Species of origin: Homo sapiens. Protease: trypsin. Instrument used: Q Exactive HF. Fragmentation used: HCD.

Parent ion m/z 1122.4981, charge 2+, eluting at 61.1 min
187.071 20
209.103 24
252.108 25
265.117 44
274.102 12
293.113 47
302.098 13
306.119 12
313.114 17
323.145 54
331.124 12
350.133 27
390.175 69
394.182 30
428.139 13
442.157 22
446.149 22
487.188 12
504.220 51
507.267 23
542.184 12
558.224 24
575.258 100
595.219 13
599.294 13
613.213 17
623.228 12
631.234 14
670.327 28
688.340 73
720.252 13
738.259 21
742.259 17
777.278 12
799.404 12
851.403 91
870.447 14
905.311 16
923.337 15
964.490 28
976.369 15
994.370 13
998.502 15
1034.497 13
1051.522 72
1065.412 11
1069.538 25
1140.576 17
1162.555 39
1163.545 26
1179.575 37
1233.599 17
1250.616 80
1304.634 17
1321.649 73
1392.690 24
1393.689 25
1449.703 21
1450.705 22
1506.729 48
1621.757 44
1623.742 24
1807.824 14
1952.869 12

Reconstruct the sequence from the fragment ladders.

Converting the precursor at m/z 1122.4981 (2+) to neutral mass gives 2242.982 Da.

y series, reading in from the C-terminus, initial value water plus a proton (19.018):
y? 390.175: +371.157 = a gap (residues unknown)
y? 504.220: +114.045 = N
y? 575.258: +71.038 = A
y? 688.340: +113.082 = L/I
y? 851.403: +163.063 = Y
y? 964.490: +113.087 = L/I
y? 1051.522: +87.032 = S
y? 1179.575: +128.053 = Q
y? 1250.616: +71.041 = A
y? 1321.649: +71.033 = A
y? 1392.690: +71.041 = A
y? 1449.703: +57.013 = G
y? 1506.729: +57.026 = G
y? 1621.757: +115.028 = D
y? 1807.824: +186.067 = a gap, perhaps W, or A + D, or E + G
Delta mass, final y ion to intact peptide (MH+): 436.16 = a gap (residues unknown)

b series, read from the N-terminus, starting from a proton (1.007):
b2 293.113: +292.106 = a gap, perhaps E + Y
b3 350.133: +57.020 = G
b? 623.228: +273.095 = a gap, perhaps C(+71.04) + V, or S + W
b? 738.259: +115.031 = D
b? 923.337: +185.078 = a gap, perhaps A + N, or G + Q
b? 994.370: +71.033 = A
b? 1065.412: +71.042 = A

b 350.133 plus y 1807.824 differs from the neutral mass plus two protons by 87.04 = S

Together the steps give [gap 292.106]GS[gap 186.067]DGGAAAQSLYLAN[gap 371.157], with each open stretch written as its mass. L = Leu or Ile.

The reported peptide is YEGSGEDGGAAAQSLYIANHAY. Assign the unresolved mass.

292.106: YE, 292.106 by calculation
186.067: GE, 186.064 by calculation
371.157: HAY, 371.159 by calculation
Peptide mass: 2242.977 Da (calculated).

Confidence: 99%
Fragment assignments: 187.07: EG internal, 209.10: HA internal, 252.11: NH internal, 265.12: a2, 274.10: EGS internal, 293.11: b2, 302.10: GED internal, 323.15: ANH internal, 331.12: EGSG internal, 350.13: b3, 390.18: y3, 394.18: ANHA internal, 487.19: y4-NH3, 504.22: y4, 558.22: y5-NH3, 575.26: y5, 623.23: b6, 688.34: y6, 720.25: b7-H2O, 738.26: b7, 851.40: y7, 923.34: b10, 964.49: y8, 976.37: b11-H2O, 994.37: b11, 1034.50: y9-NH3, 1051.52: y9, 1065.41: b12, 1162.56: y10-NH3, 1179.58: y10, 1233.60: y11-NH3, 1250.62: y11, 1304.63: y12-NH3, 1321.65: y12, 1392.69: y13, 1393.69: y13 13C, 1449.70: y14, 1450.71: y14 13C, 1506.73: y15, 1621.76: y16, 1807.82: y18